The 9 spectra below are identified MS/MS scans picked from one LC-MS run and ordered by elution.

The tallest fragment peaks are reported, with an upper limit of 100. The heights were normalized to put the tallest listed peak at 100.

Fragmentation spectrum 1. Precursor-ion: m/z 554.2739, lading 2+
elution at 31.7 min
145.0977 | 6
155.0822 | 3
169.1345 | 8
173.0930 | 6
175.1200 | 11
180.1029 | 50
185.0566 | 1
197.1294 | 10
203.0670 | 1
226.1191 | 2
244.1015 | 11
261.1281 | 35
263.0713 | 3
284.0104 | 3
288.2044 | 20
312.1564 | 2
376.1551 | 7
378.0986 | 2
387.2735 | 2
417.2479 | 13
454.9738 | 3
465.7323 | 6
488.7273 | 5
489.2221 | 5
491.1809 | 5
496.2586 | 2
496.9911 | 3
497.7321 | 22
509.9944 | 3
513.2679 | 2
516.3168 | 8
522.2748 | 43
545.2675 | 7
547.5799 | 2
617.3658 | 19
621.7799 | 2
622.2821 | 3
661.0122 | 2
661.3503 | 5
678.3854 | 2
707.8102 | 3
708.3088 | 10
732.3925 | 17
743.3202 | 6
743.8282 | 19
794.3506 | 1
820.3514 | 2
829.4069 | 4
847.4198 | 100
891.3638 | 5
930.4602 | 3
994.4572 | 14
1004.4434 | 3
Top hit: LM[Oxidation]DDTVEIR, almost certain
Mods: oxidation on M2
Elemental formula: C45H78N12O18S
Explained intensity: 68%
Taxon: Homo sapiens
Precursor neutral mass: 1106.533 Da
Assignments:
175.1200  y(1)
288.2044  y(2)
417.2479  y(3)
516.3168  y(4)
617.3658  y(5)
732.3925  y(6)
847.4198  y(7)
994.4572  y(8)
497.7321  y(8)(2+)
261.1281  b(2)
376.1551  b(3)
491.1809  b(4)
820.3514  b(7)
829.4069  y(7)-18
930.4602  y(8)-64
465.7323  y(8)-64(2+)
488.7273  y(8)-18(2+)
489.2221  y(8)-17(2+)
197.1294  b(2)-64
312.1564  b(3)-64
522.2748  parent-64(2+)
545.2675  parent-18(2+)
263.0713  internal-M[Oxidation]D
378.0986  internal-M[Oxidation]DD

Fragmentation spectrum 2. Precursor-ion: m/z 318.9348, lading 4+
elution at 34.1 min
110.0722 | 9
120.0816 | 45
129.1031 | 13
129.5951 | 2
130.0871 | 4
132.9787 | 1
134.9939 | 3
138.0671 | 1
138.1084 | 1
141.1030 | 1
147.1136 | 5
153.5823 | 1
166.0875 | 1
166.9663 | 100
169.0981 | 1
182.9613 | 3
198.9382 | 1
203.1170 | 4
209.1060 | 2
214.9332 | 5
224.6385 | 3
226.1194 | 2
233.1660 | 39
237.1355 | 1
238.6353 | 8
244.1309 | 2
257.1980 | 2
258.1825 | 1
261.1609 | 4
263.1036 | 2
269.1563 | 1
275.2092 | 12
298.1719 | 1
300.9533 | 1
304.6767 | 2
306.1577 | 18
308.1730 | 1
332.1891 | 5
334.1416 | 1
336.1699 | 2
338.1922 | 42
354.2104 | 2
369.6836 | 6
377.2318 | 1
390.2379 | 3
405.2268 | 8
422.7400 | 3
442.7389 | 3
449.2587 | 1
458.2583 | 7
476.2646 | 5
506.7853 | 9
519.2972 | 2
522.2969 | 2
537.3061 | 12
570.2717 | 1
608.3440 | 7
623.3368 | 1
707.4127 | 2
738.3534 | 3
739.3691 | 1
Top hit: FIPAHVAFDKK, almost certain
Mods: none
Elemental formula: C62H93N15O14
Explained intensity: 63%
Taxon: Homo sapiens
Precursor neutral mass: 1271.710 Da
Assignments:
147.1136  y(1)
275.2092  y(2)
138.1084  y(2)(2+)
390.2379  y(3)
537.3061  y(4)
269.1563  y(4)(2+)
608.3440  y(5)
304.6767  y(5)(2+)
707.4127  y(6)
354.2104  y(6)(2+)
422.7400  y(7)(2+)
458.2583  y(8)(2+)
506.7853  y(9)(2+)
338.1922  y(9)(3+)
261.1609  b(2)
129.1031  y(1)-18
130.0871  y(1)-17
257.1980  y(2)-18
258.1825  y(2)-17
129.5951  y(2)-17(2+)
519.2972  y(4)-18
233.1660  a(2)
141.1030  internal-PA-28
169.0981  internal-PA
209.1060  internal-AH
237.1355  internal-HV
244.1309  internal-DK
263.1036  internal-FD
306.1577  internal-PAH
308.1730  internal-AHV
334.1416  internal-AFD
405.2268  internal-PAHV
476.2646  internal-PAHVA
623.3368  internal-PAHVAF
110.0722  immonium H
120.0816  immonium F

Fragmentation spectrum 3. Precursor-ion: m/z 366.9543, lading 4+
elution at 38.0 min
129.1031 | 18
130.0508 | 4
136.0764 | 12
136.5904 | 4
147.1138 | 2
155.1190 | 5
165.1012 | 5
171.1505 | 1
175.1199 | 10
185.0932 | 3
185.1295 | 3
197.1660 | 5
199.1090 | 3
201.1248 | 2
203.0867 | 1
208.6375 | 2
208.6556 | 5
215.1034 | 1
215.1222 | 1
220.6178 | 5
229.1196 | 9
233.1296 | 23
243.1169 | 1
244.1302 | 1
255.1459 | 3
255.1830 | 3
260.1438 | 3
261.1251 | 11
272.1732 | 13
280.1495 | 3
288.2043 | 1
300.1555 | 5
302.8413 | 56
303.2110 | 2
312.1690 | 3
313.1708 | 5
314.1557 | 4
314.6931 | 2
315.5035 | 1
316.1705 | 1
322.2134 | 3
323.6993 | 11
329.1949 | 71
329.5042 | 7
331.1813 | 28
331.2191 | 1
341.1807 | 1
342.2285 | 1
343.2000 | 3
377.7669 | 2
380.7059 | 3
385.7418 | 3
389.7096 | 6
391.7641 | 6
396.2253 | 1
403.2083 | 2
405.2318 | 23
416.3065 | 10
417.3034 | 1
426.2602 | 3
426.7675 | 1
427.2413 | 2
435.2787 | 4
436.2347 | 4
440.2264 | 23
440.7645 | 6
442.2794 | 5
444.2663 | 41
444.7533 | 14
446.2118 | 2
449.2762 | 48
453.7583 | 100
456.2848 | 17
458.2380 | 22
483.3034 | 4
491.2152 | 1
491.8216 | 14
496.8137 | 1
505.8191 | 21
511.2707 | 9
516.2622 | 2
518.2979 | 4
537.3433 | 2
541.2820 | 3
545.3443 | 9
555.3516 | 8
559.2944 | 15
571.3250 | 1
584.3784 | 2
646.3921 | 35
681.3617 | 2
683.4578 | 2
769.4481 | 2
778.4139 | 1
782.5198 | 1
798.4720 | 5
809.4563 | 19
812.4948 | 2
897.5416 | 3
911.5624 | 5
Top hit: KMALDPYTELRK, almost certain
Mods: none
Elemental formula: C65H109N17O19S
Explained intensity: 54%
Taxon: Homo sapiens
Precursor neutral mass: 1463.788 Da
Assignments:
147.1138  y(1)
208.6556  y(3)(2+)
545.3443  y(4)
646.3921  y(5)
323.6993  y(5)(2+)
809.4563  y(6)
405.2318  y(6)(2+)
453.7583  y(7)(2+)
302.8413  y(7)(3+)
511.2707  y(8)(2+)
341.1807  y(8)(3+)
260.1438  b(2)
331.1813  b(3)
444.2663  b(4)
559.2944  b(5)
280.1495  b(5)(2+)
129.1031  y(1)-18
314.6931  y(5)-18(2+)
396.2253  y(6)-18(2+)
444.7533  y(7)-18(2+)
243.1169  b(2)-17
313.1708  b(3)-18
314.1557  b(3)-17
426.2602  b(4)-18
427.2413  b(4)-17
541.2820  b(5)-18
185.1295  internal-AL
201.1248  internal-LD-28
203.0867  internal-MA
229.1196  internal-LD
233.1296  internal-PY-28
261.1251  internal-PY
300.1555  internal-ALD
316.1705  internal-MAL
491.2152  internal-PYTE
136.0764  immonium Y

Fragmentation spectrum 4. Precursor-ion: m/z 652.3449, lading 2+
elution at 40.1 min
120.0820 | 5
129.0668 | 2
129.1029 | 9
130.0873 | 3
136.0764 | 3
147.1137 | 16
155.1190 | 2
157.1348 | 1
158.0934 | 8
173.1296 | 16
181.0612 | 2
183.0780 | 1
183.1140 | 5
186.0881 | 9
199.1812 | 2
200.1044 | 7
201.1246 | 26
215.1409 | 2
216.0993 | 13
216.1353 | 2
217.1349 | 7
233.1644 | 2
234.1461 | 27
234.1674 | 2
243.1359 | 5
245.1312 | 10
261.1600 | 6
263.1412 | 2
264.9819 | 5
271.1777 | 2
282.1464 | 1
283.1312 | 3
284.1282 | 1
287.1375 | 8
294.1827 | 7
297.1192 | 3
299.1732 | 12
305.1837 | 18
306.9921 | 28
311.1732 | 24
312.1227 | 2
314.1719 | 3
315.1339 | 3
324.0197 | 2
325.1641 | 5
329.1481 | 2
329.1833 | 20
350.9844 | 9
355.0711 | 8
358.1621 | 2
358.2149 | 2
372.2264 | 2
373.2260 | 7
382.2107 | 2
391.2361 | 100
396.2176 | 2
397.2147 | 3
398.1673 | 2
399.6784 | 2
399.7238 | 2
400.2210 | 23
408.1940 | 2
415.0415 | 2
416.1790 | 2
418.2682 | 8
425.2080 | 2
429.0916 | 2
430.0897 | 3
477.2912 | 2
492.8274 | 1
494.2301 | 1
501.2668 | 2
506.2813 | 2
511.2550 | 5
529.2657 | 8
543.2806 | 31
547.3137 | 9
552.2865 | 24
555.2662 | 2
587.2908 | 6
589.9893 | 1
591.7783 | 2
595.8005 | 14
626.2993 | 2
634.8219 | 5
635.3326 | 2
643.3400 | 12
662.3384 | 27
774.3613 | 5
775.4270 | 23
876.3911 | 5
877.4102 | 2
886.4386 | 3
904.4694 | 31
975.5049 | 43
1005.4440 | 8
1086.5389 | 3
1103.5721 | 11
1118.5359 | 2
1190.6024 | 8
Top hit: LSQAELDELASK, almost certain
Mods: none
Elemental formula: C55H94N14O22
Explained intensity: 60%
Taxon: Homo sapiens
Precursor neutral mass: 1302.675 Da
Assignments:
147.1137  y(1)
234.1461  y(2)
305.1837  y(3)
418.2682  y(4)
547.3137  y(5)
662.3384  y(6)
775.4270  y(7)
904.4694  y(8)
975.5049  y(9)
1103.5721  y(10)
552.2865  y(10)(2+)
1190.6024  y(11)
595.8005  y(11)(2+)
201.1246  b(2)
329.1833  b(3)
400.2210  b(4)
529.2657  b(5)
129.1029  y(1)-18
130.0873  y(1)-17
216.1353  y(2)-18
1086.5389  y(10)-17
543.2806  y(10)-18(2+)
587.2908  y(11)-17(2+)
183.1140  b(2)-18
311.1732  b(3)-18
382.2107  b(4)-18
511.2550  b(5)-18
173.1296  a(2)
372.2264  a(4)
501.2668  a(5)
643.3400  parent-18(2+)
200.1044  internal-QA
215.1409  internal-EL-28
216.0993  internal-SQ
243.1359  internal-EL
287.1375  internal-SQA
314.1719  internal-AEL
329.1481  internal-QAE
358.1621  internal-ELD
416.1790  internal-SQAE

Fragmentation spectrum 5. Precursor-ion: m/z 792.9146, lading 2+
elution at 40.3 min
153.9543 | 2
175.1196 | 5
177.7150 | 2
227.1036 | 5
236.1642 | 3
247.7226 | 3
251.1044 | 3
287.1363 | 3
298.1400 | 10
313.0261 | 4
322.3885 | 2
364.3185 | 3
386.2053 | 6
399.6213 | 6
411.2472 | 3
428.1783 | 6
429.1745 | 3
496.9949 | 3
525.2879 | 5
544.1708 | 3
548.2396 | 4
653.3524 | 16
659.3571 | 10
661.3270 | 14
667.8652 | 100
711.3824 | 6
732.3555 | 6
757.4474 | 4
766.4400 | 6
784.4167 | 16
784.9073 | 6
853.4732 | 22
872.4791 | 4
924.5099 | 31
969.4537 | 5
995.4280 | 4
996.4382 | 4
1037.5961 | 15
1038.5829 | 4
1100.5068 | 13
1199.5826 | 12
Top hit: YSPEALASIQNHVR, almost certain
Mods: none
Elemental formula: C69H109N21O22
Explained intensity: 72%
Taxon: Homo sapiens
Precursor neutral mass: 1583.815 Da
Assignments:
175.1196  y(1)
411.2472  y(3)
525.2879  y(4)
653.3524  y(5)
766.4400  y(6)
853.4732  y(7)
924.5099  y(8)
1037.5961  y(9)
667.8652  y(12)(2+)
711.3824  y(13)(2+)
251.1044  b(2)
548.2396  b(5)
661.3270  b(6)
732.3555  b(7)
659.3571  y(12)-17(2+)
784.4167  parent-17(2+)
227.1036  internal-PE
298.1400  internal-PEA

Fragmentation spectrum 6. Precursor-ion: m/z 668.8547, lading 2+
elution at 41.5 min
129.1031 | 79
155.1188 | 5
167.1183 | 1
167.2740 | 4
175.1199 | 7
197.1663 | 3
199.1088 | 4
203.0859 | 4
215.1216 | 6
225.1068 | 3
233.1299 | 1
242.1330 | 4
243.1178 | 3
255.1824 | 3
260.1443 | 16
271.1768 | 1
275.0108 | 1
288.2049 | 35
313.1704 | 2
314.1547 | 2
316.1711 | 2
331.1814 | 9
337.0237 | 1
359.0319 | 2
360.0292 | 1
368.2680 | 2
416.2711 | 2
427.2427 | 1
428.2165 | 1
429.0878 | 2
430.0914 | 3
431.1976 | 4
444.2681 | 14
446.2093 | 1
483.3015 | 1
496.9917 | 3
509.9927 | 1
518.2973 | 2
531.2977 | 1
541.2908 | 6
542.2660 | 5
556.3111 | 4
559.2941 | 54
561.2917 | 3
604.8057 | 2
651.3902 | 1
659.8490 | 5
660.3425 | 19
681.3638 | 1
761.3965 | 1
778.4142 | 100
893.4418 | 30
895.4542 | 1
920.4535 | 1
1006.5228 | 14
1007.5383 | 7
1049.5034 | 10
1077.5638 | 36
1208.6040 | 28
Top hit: KMALDPYTELR, almost certain
Mods: none
Elemental formula: C59H97N15O18S
Explained intensity: 73%
Taxon: Homo sapiens
Precursor neutral mass: 1335.695 Da
Assignments:
175.1199  y(1)
288.2049  y(2)
518.2973  y(4)
681.3638  y(5)
778.4142  y(6)
893.4418  y(7)
1006.5228  y(8)
1077.5638  y(9)
1208.6040  y(10)
604.8057  y(10)(2+)
260.1443  b(2)
331.1814  b(3)
444.2681  b(4)
559.2941  b(5)
920.4535  b(8)
1049.5034  b(9)
271.1768  y(2)-17
242.1330  b(2)-18
243.1178  b(2)-17
313.1704  b(3)-18
314.1547  b(3)-17
427.2427  b(4)-17
542.2660  b(5)-17
416.2711  a(4)
531.2977  a(5)
659.8490  parent-18(2+)
660.3425  parent-17(2+)
203.0859  internal-MA
316.1711  internal-MAL
431.1976  internal-MALD

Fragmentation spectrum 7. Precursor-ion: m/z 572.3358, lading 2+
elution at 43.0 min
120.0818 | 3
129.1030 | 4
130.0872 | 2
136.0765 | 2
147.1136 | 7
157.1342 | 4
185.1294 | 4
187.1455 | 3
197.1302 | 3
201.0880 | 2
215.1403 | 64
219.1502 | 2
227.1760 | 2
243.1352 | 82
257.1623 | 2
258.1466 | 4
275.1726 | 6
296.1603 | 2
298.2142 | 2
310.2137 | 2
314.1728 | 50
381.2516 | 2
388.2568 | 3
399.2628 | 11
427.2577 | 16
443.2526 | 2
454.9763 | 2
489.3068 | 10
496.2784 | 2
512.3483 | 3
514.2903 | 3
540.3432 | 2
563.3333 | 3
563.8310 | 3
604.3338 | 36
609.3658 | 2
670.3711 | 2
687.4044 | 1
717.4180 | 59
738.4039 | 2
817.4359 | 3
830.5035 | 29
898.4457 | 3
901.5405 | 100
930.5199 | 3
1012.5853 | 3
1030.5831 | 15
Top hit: LEALIDTIQK, almost certain
Mods: none
Elemental formula: C51H90N12O17
Explained intensity: 93%
Taxon: Homo sapiens
Precursor neutral mass: 1142.657 Da
Assignments:
147.1136  y(1)
275.1726  y(2)
388.2568  y(3)
489.3068  y(4)
604.3338  y(5)
717.4180  y(6)
830.5035  y(7)
901.5405  y(8)
1030.5831  y(9)
243.1352  b(2)
314.1728  b(3)
427.2577  b(4)
540.3432  b(5)
129.1030  y(1)-18
130.0872  y(1)-17
257.1623  y(2)-18
258.1466  y(2)-17
296.1603  b(3)-18
738.4039  b(7)-18
215.1403  a(2)
399.2628  a(4)
512.3483  a(5)
563.3333  parent-18(2+)
157.1342  internal-AL-28
185.1294  internal-AL
201.0880  internal-EA
227.1760  internal-LI
298.2142  internal-ALI
443.2526  internal-LIDT
563.8310  parent-18(2+) 13C

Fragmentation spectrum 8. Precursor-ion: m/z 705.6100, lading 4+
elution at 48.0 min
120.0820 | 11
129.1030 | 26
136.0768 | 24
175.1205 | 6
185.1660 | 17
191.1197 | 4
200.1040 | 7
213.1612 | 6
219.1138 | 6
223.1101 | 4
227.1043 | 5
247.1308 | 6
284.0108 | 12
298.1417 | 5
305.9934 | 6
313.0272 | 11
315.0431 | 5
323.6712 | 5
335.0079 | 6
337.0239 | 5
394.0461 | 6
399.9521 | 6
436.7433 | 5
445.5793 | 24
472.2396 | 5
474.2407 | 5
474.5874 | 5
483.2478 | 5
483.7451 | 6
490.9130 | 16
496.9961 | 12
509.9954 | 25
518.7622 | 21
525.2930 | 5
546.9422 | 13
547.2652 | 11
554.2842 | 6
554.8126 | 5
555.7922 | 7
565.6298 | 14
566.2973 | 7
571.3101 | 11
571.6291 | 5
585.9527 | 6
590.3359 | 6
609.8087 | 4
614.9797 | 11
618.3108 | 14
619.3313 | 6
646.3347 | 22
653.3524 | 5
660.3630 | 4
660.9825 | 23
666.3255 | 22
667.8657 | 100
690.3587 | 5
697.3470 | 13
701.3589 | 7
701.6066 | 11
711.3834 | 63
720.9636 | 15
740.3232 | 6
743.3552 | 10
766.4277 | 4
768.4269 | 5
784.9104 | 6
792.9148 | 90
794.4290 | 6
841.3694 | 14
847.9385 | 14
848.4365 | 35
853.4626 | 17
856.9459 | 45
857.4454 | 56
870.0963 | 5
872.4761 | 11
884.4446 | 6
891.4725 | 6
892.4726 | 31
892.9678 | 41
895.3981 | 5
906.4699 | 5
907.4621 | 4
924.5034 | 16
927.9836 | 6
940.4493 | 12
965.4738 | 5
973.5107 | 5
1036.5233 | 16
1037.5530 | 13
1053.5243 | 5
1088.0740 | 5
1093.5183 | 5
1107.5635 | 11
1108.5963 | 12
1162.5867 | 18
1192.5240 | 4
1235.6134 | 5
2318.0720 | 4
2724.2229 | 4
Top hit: VLKYMESNAAQYSPEALASIQNHVR, highly likely
Mods: none
Elemental formula: C123H195N35O39S
Explained intensity: 59%
Taxon: Homo sapiens
Precursor neutral mass: 2818.411 Da
Assignments:
175.1205  y(1)
525.2930  y(4)
653.3524  y(5)
766.4277  y(6)
853.4626  y(7)
924.5034  y(8)
554.8126  y(10)(2+)
619.3313  y(11)(2+)
667.8657  y(12)(2+)
445.5793  y(12)(3+)
711.3834  y(13)(2+)
474.5874  y(13)(3+)
792.9148  y(14)(2+)
856.9459  y(15)(2+)
571.6291  y(15)(3+)
892.4726  y(16)(2+)
927.9836  y(17)(2+)
907.4621  y(24)(3+)
213.1612  b(2)
965.4738  b(8)
483.2478  b(8)(2+)
1036.5233  b(9)
518.7622  b(9)(2+)
1107.5635  b(10)
554.2842  b(10)(2+)
1235.6134  b(11)
618.3108  b(11)(2+)
743.3552  b(13)(2+)
847.9385  y(15)-18(2+)
848.4365  y(15)-17(2+)
474.2407  b(8)-18(2+)
609.8087  b(11)-17(2+)
185.1660  a(2)
701.3589  parent-17(4+)
200.1040  internal-AQ
227.1043  internal-PE
298.1417  internal-PEA
136.0768  immonium Y
483.7451  b(8)(2+) 13C
701.6066  parent-17(4+) 13C
857.4454  y(15)(2+) 13C
892.9678  y(16)(2+) 13C

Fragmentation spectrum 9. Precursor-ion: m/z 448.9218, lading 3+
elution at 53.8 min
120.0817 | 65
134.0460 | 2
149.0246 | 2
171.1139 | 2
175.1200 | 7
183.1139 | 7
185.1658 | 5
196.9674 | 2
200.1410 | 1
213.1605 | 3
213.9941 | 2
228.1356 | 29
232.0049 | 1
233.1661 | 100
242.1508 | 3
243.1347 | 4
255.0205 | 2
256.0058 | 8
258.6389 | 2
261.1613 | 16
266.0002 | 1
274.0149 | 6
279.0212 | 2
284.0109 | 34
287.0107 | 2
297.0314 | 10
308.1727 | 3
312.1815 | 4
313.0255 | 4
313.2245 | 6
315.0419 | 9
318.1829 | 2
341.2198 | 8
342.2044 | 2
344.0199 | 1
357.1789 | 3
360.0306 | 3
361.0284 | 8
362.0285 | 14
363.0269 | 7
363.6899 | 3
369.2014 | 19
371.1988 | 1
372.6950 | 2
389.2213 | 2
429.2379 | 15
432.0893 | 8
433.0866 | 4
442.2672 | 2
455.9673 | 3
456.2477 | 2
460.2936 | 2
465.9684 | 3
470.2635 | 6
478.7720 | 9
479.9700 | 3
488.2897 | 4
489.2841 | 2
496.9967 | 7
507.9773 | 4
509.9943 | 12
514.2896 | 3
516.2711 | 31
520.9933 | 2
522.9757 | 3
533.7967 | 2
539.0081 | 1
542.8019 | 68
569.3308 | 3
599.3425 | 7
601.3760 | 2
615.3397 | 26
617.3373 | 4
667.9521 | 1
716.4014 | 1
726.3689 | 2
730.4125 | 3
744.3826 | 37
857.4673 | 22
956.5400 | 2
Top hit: FIGAVIEVFGHR, almost certain
Mods: none
Elemental formula: C64H97N17O15
Explained intensity: 72%
Taxon: Homo sapiens
Precursor neutral mass: 1343.744 Da
Assignments:
175.1200  y(1)
312.1815  y(2)
369.2014  y(3)
516.2711  y(4)
258.6389  y(4)(2+)
615.3397  y(5)
308.1727  y(5)(2+)
744.3826  y(6)
372.6950  y(6)(2+)
857.4673  y(7)
429.2379  y(7)(2+)
956.5400  y(8)
478.7720  y(8)(2+)
514.2896  y(9)(2+)
542.8019  y(10)(2+)
599.3425  y(11)(2+)
261.1613  b(2)
318.1829  b(3)
389.2213  b(4)
488.2897  b(5)
601.3760  b(6)
730.4125  b(7)
726.3689  y(6)-18
363.6899  y(6)-18(2+)
470.2635  y(8)-17(2+)
533.7967  y(10)-18(2+)
233.1661  a(2)
460.2936  a(5)
171.1139  internal-IG
185.1658  internal-VI-28
213.1605  internal-VI
228.1356  internal-GAV
242.1508  internal-IGA
243.1347  internal-IE
341.2198  internal-IGAV
342.2044  internal-VIE
120.0817  immonium F

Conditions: The specimen is from Homo sapiens. Peptides were fragmented with HCD.